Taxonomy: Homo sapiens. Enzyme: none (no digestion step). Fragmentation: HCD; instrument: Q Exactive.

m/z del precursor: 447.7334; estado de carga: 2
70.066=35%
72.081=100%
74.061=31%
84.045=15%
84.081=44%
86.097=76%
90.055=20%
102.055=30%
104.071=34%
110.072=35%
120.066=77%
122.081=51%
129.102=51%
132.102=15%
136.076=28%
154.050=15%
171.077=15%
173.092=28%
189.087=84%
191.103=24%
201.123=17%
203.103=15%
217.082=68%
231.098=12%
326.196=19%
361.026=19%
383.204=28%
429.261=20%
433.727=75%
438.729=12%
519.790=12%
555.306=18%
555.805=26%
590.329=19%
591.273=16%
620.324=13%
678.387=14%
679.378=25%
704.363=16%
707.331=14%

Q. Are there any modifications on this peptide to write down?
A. Yes, the peptide bears oxidation on M3.

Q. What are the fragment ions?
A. 72.08 is imm(V), 189.09 is a2, 120.07 is y1, 86.10 is imm(L/I), 217.08 is b2, 84.08 is imm(K-NH3), 74.06 is imm(T), 102.06 is y1-H2O, 173.09 is y2-H2O, 191.10 is y2, 591.27 is b5, 704.36 is b6, 84.05 is imm(E-H2O), 678.39 is y6, 438.73 is p-H2O²⁺

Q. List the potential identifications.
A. SEM(+15.99)KVLAT
Est. probability: 99%

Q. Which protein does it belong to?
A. Formin-binding protein 1 (FNBP1, Q96RU3), residues 530 to 537.